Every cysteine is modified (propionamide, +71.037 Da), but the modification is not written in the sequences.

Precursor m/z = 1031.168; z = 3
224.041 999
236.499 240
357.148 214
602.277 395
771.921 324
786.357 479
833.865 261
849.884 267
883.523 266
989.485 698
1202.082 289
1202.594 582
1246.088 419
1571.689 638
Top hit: SESAQVSPNTIPLPVPQPNTCKDNGPCR (prob. 60%)
Assignments:
224.041 999 unknown
236.499 240 unknown
357.148 214 unknown
602.277 395 b6
771.921 324 unknown
786.357 479 b8
833.865 261 unknown
849.884 267 unknown
883.523 266 unknown
989.485 698 y17^2
1202.082 289 y21^2
1202.594 582 y21^2 M+1
1246.088 419 unknown
1571.689 638 y13

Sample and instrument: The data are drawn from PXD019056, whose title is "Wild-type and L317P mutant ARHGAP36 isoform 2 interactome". The sample originates from Mus musculus. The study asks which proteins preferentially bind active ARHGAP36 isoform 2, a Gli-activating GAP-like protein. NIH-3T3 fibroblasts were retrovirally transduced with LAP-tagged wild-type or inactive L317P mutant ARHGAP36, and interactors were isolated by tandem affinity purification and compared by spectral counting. Recorded for this sample: strain: NIH-3T3; material: fibroblast cells; treatment: retroviral transduction of ARHGAP36-LAP; time: 24 hours after transduction; medium: DMEM with 10% calf serum; extract: LAP tandem affinity purification (anti-GFP and S-protein beads), on-bead digest. Digestion enzyme: trypsin.